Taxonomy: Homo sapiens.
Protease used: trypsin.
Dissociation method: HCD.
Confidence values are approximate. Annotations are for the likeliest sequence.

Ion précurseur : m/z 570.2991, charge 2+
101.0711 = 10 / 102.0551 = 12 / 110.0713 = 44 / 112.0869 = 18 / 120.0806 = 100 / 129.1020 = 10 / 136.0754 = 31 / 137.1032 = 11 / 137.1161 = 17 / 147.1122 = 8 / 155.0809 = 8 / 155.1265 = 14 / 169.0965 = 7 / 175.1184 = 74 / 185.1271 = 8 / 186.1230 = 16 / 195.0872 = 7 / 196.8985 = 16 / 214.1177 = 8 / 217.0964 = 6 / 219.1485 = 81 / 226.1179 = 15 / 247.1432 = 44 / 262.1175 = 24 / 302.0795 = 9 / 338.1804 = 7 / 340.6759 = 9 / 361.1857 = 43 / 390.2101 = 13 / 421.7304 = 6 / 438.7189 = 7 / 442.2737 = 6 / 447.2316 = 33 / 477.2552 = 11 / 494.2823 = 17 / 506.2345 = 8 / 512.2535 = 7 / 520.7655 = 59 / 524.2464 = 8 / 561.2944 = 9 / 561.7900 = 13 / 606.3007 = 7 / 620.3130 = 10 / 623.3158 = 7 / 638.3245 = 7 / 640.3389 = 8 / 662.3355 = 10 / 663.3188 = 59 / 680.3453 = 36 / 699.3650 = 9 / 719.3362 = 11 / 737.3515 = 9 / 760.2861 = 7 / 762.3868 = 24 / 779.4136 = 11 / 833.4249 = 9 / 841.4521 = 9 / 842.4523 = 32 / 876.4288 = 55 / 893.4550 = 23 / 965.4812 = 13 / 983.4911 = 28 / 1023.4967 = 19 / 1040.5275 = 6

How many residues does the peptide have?
The peptide is 9 residues long.

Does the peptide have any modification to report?
No, none.

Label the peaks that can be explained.
y1 +R: 175.1184
y3 +YR: 494.2823
y5 +GE: 680.3453
y5^2: 340.6759
y6 +V: 779.4136
y6^2: 390.2101
y7 +N: 893.4550
y7^2: 447.2316
y8 +F: 1040.5275
y8^2: 520.7655
b2 +VF: 247.1432
b3 +N: 361.1857
b8: 965.4812
y3-17: 477.2552
y4-17: 606.3007
y5-18: 662.3355
y5-17: 663.3188
y6-17: 762.3868
y7-17: 876.4288
y7-17^2: 438.7189
y8-17: 1023.4967
y8-17^2: 512.2535
a2: 219.1485
precursor-18^2: 561.2944
precursor-17^2: 561.7900
int NV-28: 186.1230
int NV: 214.1177
int FN: 262.1175
int GEYR: 506.2345
imm(E): 102.0551
imm(R-17): 112.0869
imm(F): 120.0806
imm(Y): 136.0754

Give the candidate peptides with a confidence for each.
{"VFNVGEYRR": "near certain, 99%"}

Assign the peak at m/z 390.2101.
mz=390.2101; ion=y6^2; description=the last 6 residues (VGEYRR), charge 2+